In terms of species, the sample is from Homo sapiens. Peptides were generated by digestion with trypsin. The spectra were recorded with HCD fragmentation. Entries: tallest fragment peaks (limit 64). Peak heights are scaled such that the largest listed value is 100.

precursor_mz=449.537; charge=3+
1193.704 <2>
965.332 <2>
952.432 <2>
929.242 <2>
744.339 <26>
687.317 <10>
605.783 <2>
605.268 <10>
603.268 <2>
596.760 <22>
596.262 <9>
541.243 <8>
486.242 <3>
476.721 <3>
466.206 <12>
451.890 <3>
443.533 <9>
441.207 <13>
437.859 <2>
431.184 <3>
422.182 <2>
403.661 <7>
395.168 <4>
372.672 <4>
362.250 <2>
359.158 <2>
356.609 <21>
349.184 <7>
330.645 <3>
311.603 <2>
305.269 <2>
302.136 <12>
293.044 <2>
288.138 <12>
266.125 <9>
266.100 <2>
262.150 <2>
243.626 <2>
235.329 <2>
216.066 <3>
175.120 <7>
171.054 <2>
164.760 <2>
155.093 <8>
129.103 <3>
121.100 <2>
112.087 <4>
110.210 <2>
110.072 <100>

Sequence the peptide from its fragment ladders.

With m/z 449.537 and charge 3+, the precursor has a neutral mass of 1345.589 Da.

y series, read from the C-terminus, beginning at water plus a proton (19.018):
y1 175.120: +156.102 = R
y2 262.150: +87.030 = S
y3 349.184: +87.034 = S
y4 486.242: +137.058 = H
y ion 687.317: +201.075 = a mass that would fit N + S
y ion 744.339: +57.022 = G
y ion 952.432: +208.093 = a mass that would fit A + H
Between the last y ion and the whole peptide (MH+): 394.16 = unidentified residues

b ladder, read from the N-terminal end, beginning with a proton (1.007):
b2 266.125: +265.118 = a mass that would fit H + Q
b3 395.168: +129.043 = E
b4 466.206: +71.038 = A
b5 603.268: +137.062 = H

From these steps alone: <gap 265.118>EAHG<gap 201.075>HSSR.

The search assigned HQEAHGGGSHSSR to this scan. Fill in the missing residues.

HQ weighs 265.117, for the gap of 265.118.
GGS weighs 201.075, for the gap of 201.075.
Its calculated mass is 1345.587 Da, and the precursor gives 1345.589.

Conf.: 0.99
Peaks accounted for: 110.072 Imm-H, 112.087 Imm-R-NH3, 175.120 y1, 243.626 y4++, 262.150 y2, 266.125 b2, 302.136 b5++, 330.645 b6++, 349.184 y3, 359.158 b7++, 372.672 y8++, 395.168 b3, 422.182 b9-H2O++, 431.184 b9++, 441.207 y9++, 443.533 parent-H2O+++, 466.206 b4, 476.721 y10++, 486.242 y4, 541.243 y11++, 596.262 y12-H2O++, 596.760 y12-NH3++, 603.268 b5, 605.268 y12++, 687.317 y7, 744.339 y8, 952.432 y10